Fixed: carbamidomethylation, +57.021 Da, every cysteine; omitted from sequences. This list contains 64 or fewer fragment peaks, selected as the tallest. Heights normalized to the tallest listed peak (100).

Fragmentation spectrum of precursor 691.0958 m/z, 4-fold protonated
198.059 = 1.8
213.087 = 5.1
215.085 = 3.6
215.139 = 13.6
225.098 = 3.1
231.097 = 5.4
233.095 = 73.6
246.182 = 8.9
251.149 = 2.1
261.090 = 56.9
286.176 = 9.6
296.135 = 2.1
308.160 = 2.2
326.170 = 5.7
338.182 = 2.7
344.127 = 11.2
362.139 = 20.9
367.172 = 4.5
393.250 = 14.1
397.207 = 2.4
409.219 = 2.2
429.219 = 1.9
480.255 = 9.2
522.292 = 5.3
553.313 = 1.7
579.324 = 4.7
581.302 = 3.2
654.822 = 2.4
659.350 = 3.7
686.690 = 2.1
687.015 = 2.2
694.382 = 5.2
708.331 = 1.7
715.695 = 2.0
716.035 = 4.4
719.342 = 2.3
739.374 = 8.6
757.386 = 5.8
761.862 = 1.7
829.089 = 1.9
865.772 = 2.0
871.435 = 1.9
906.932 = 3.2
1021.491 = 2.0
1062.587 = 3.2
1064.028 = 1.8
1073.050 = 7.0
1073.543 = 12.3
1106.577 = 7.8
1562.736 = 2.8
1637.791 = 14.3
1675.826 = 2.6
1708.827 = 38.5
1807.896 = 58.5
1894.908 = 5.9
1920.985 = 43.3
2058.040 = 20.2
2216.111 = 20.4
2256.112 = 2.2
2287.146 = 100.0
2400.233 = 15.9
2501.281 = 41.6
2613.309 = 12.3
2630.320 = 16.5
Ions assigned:
246.182,y2 +VK
393.250,y3 +F
522.292,y4 +E
659.350,y5 +H
1106.577,y8 +RQY
654.822,y10^2 +SD
719.342,y11^2 +E
1637.791,y13 +SL
1708.827,y14 +A
1807.896,y15 +V
1920.985,y16 +L
2058.040,y17 +H
686.690,y17^3
1073.050,y18^2 +S
715.695,y18^3
2216.111,y19 +A
739.374,y19^3
2287.146,y20 +A
2400.233,y21 +I
2501.281,y22 +T
2630.320,y23 +E
261.090,b2 +ME
362.139,b3 +T
1064.028,y18-H2O^2
2613.309,y23-NH3
344.127,b3-H2O
233.095,a2
213.087,internal-ET-H2O
215.139,internal-TI
225.098,internal-SH
231.097,internal-ET
251.149,internal-HL
286.176,internal-TIA
296.135,internal-ASH
338.182,internal-SHL
367.172,internal-AASH
409.219,internal-ASHL
716.035,y18^3 isotope
1073.543,y18^2 isotope
What it could be:
  METIAASHLVASLESDRQYHEFVK (99%)
PTMs: none
Monoisotopic mass: 2760.3541 Da
Mass error: -0.0 ppm
Share of listed intensity explained: 89%
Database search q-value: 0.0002
From protein: Putative aspartokinase (NVIE_021110, A0A060HLL3)
Species: Nitrososphaera viennensis
Observed mass: 2760.354 Da
Stretches of unproven order: S12-L13, S15-D16, R17-Y19, V23-K24

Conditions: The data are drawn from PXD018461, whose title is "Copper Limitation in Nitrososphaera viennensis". Species of origin: Nitrososphaera viennensis EN76. Sample conditions: strain: EN76; material: cells; treatment: copper limitation (TETA chelator); time: 13 days; extract: TRIzol protein extract. The digest was prepared with trypsin. Mass spectrometer: Q Exactive Plus. Processing: isotope clusters collapsed and converted to charge 1; other peaks left as measured.